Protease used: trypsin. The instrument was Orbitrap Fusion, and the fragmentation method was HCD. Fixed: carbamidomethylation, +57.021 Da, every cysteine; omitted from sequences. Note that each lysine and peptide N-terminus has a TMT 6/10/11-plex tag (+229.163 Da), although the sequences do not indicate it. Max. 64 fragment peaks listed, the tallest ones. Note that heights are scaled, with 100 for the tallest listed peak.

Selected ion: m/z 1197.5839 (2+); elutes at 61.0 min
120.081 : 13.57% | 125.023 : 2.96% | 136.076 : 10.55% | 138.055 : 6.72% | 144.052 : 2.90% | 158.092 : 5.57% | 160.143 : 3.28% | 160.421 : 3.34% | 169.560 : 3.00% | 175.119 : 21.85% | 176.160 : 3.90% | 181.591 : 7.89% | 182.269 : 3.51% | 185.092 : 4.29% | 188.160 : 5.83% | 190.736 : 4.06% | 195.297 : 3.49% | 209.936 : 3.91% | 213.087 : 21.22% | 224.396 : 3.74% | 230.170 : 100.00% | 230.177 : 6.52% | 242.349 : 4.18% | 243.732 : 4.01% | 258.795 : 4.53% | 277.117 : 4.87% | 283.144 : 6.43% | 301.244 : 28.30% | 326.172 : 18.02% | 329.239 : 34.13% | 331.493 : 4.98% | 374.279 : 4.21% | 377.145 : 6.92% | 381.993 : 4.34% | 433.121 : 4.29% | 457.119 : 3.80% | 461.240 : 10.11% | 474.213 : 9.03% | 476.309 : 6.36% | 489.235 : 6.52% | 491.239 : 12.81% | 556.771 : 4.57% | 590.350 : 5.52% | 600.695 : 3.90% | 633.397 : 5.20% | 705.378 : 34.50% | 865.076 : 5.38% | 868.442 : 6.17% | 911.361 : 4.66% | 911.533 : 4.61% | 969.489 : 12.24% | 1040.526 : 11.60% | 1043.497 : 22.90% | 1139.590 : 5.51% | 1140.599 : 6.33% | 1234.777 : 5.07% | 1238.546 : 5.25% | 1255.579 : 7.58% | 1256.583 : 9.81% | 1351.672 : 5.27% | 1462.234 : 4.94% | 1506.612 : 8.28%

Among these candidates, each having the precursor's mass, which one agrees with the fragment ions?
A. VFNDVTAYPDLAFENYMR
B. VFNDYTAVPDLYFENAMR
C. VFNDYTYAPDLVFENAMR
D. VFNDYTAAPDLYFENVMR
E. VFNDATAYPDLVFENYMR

The answer is VFNDYTAVPDLYFENAMR, option B.

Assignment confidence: 0.99
Labelled peaks: 120.081 (imm(F)), 136.076 (imm(Y)), 158.092 (y1-NH3+), 175.119 (y1+), 185.092 (int. PD-CO), 213.087 (int. PD), 230.170 (whole tag), 277.117 (int. FE), 301.244 (a1+), 326.172 (int. PDL), 329.239 (b1+), 377.145 (int. FND), 474.213 (y4-NH3+), 476.309 (b2+), 489.235 (int. PDLY), 491.239 (y4+), 590.350 (b3+), 705.378 (b4+), 868.442 (b5+), 969.489 (b6+), 1040.526 (b7+), 1043.497 (y8+), 1139.590 (b8+), 1140.599 (b8+ 13C), 1238.546 (y10-NH3+), 1255.579 (y10+), 1256.583 (y10+ 13C), 1351.672 (b10+)